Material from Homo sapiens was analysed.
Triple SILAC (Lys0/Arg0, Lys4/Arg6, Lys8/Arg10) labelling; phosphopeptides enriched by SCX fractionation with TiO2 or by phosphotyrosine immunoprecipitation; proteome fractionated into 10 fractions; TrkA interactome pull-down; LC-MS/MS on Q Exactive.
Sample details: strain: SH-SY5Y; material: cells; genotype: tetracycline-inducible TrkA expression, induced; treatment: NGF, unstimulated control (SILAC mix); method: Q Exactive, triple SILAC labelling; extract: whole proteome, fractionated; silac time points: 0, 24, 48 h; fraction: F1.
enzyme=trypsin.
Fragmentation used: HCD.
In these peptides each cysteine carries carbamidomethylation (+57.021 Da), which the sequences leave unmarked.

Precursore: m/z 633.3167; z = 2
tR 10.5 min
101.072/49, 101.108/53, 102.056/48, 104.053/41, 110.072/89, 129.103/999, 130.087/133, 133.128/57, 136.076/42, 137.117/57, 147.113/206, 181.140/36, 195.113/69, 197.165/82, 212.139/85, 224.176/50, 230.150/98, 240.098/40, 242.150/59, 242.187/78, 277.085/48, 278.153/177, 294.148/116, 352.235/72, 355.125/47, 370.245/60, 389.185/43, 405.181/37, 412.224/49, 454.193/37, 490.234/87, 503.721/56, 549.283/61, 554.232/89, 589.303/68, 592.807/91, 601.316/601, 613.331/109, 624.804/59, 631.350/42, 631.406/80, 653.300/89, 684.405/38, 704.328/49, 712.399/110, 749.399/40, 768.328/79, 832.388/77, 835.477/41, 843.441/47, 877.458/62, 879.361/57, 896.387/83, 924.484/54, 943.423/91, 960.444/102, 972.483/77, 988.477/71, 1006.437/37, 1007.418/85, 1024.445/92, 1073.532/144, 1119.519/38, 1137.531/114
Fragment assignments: y1 +K at 147.113 | y2 +M(+15.99) at 294.148 | y4 +ME at 554.232 | y5 +V at 653.300 | y6 +D at 768.328 | y7 +Q at 896.387 | y8 +Q at 1024.445 | y9 +L at 1137.531 | b2 +KL at 242.187 | b3 +Q at 370.245 | b5 +QD at 613.331 | b6 +V at 712.399 | b7 +M at 843.441 | b8 +E at 972.483 | b9 +M(+15.99) at 1119.519 | y1-H2O at 129.103 | y1-NH3 at 130.087 | y2-CH4SO at 230.150 | y3-H2O at 405.181 | y4-CH4SO at 490.234 | y5-CH4SO at 589.303 | y6-CH4SO at 704.328 | y7-CH4SO at 832.388 | y7-NH3 at 879.361 | y8-CH4SO at 960.444 | y8-H2O at 1006.437 | y8-NH3 at 1007.418 | y8-H2O(2+) at 503.721 | y9-CH4SO at 1073.532 | b2-H2O at 224.176 | b3-H2O at 352.235 | a1 at 101.108 | a6 at 684.405 | p-CH4SO(2+) at 601.316 | p-NH3(2+) at 624.804 | imm Q at 101.072 | imm E at 102.056 | imm M at 104.053
Proposed sequence: KLQQDVMEM(+15.99)K
Estimated probability: 65%
Runners-up: KLQQDVM(+15.99)EMK (confidence 30%)
Positional isomers that this scan does not fully resolve.
From protein: Kinesin-like protein KIF21A (KIF21A, Q7Z4S6) | Protein positions: 758-767 | Species: Homo sapiens | Precursor neutral mass: 1264.619 Da